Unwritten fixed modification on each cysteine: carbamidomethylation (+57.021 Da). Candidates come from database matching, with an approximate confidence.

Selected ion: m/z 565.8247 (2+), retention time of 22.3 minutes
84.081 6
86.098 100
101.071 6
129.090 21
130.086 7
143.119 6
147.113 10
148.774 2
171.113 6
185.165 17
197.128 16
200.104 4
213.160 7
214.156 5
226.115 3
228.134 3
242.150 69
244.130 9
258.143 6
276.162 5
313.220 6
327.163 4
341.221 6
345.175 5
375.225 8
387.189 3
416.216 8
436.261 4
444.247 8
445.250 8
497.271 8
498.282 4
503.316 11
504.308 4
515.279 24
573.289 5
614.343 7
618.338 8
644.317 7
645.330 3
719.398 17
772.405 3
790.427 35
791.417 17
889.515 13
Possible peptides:
1. GALVATDKVEK [very high]
Modifications: none
Chemical formula: C49H87N13O17
Calculated monoisotopic mass: 1129.6343 Da
Share of listed intensity explained: 73%
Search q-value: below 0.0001
From protein: Leucine--tRNA ligase (leuS, Q04MJ2)
Location: 580-590
Measured neutral mass: 1129.635 Da
Annotated peaks:
86.098	L/I immonium
242.150	b3
790.427	y7
719.398	y6
185.165	int. LV-28
889.515	y8
503.316	y4
147.113	y1
244.130	int. DK
416.216	int. ATDK
445.250	y8(2+)
618.338	y5
375.225	y3
444.247	int. TDKV
130.086	y1-17
213.160	int. LV
84.081	K-17 immonium
341.221	b4
143.119	int. VA-28
171.113	int. VA
101.071	a2
258.143	y2-18
214.156	a3
345.175	int. TDK
772.405	y7-18
387.189	int. VATD

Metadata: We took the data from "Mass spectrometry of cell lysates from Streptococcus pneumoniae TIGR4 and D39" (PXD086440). The study covers Streptococcus pneumoniae TIGR4 and Streptococcus pneumoniae D39. Conditions of this sample: strain: D39; genotype: wild type; material: cell lysate; extract: size-exclusion fractions 4-5, >10 kDa, SDS-PAGE band. Protein cleavage by trypsin. The data come from Q Exactive HF.